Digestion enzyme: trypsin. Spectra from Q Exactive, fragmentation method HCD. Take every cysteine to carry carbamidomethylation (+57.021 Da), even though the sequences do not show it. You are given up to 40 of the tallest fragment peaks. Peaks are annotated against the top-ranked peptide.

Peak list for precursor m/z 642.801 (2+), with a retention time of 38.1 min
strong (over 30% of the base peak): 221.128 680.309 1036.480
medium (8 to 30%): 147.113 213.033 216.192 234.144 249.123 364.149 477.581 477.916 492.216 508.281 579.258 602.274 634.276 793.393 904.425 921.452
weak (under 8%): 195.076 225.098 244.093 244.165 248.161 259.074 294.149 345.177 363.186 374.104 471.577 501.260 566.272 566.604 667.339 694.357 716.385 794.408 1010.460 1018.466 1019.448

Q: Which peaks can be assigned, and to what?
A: 147.113 [y1] | 221.128 [a2] | 234.144 [y2] | 244.093 [internal DQ] | 249.123 [b2] | 345.177 [y3-H2O] | 363.186 [y3] | 364.149 [b3] | 579.258 [y5] | 680.309 [y6] | 793.393 [y7] | 904.425 [y8-NH3] | 921.452 [y8] | 1018.466 [y9-H2O] | 1019.448 [y9-NH3] | 1036.480 [y9]

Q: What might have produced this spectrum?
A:
1) TFDQLTSEESK (99%)

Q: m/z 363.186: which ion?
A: You are looking at y3 at m/z 363.186, which corresponds to the last 3 residues (ESK), charge 1+.